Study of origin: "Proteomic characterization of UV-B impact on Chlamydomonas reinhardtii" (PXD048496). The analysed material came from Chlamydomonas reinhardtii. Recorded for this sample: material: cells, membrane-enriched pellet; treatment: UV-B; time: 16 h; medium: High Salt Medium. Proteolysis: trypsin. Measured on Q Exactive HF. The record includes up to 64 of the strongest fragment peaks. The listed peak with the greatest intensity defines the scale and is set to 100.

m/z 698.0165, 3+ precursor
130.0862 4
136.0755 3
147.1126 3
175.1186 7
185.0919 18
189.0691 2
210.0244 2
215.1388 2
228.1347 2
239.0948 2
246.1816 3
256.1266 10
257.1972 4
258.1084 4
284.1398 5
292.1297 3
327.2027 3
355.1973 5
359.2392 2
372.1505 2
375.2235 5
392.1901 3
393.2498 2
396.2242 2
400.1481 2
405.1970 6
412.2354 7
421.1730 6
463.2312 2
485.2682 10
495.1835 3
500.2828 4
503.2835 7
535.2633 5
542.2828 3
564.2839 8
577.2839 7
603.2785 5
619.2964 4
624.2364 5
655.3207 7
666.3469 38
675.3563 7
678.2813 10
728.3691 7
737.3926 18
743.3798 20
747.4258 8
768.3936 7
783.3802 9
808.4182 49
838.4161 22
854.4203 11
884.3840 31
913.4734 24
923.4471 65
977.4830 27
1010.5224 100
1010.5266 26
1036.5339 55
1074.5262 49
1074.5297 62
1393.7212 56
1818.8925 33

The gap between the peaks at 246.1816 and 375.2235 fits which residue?
Difference 129.0419, in line with glutamate (E) (residue mass 129.0426).

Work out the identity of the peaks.
147.1126 is y(1) +K | 246.1816 is y(2) +V | 375.2235 is y(3) +E | 503.2835 is y(4) +Q | 666.3469 is y(5) +Y | 737.3926 is y(6) +A | 808.4182 is y(7) +A | 923.4471 is y(8) +D | 1036.5339 is y(9) +L | 768.3936 is y(13)^2 | 1818.8925 is y(15) +PW | 130.0862 is y(1)-NH3 | 485.2682 is y(4)-H2O | 185.0919 is b(2)-H2O | 256.1266 is b(3)-H2O | 258.1084 is internal DAA | 372.1505 is internal NEQ | 412.2354 is internal PWK | 421.1730 is internal YQE | 655.3207 is internal PWKNE | 783.3802 is internal PWKNEQ | 136.0755 is immonium Y

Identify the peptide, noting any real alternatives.
TTAPWKNEQLDAAYQEVK
ID confidence: very strong, 99%

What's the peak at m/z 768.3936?
That peak, m/z 768.3936, is y(13)^2: the last 13 residues (KNEQLDAAYQEVK), charge 2+.

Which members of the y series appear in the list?
y1, y2, y3, y4, y5, y6, y7, y8, y9, y13 and y15.